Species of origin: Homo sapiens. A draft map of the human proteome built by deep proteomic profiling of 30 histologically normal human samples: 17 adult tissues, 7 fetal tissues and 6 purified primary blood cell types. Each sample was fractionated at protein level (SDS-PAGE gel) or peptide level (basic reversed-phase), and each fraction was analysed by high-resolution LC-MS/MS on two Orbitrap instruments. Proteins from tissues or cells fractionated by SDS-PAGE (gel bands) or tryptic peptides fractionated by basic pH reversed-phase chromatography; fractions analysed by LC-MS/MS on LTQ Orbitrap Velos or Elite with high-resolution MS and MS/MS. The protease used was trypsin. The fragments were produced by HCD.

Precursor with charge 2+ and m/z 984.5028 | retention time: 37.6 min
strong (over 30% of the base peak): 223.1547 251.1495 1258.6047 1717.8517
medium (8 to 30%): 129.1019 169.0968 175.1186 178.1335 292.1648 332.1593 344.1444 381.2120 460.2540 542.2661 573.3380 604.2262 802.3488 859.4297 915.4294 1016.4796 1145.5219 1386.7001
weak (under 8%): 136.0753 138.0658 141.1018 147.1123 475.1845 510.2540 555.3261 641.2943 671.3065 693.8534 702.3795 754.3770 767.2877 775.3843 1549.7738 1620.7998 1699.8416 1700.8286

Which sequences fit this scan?
1) HIPAYKLETLMETHER (0.99)

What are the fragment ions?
{"136.08": "Y immonium", "141.10": "int. PA-CO", "169.10": "int. PA", "175.12": "y1", "223.15": "a2", "251.15": "b2", "292.16": "int. YK", "332.16": "int. PAY", "460.25": "int. PAYK", "542.27": "y4", "573.34": "int. PAYKL", "671.31": "y5", "693.85": "y11 2+", "702.38": "int. PAYKLE", "775.38": "y12 2+", "802.35": "y6", "859.43": "y14 2+", "915.43": "y7", "1016.48": "y8", "1145.52": "y9", "1258.60": "y10", "1386.70": "y11", "1549.77": "y12", "1620.80": "y13", "1699.84": "y14-H2O", "1700.83": "y14-NH3", "1717.85": "y14"}

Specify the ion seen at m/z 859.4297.
What appears at m/z 859.4297 is y14 2+, namely the last 14 residues (PAYKLETLMETHER), charge 2+.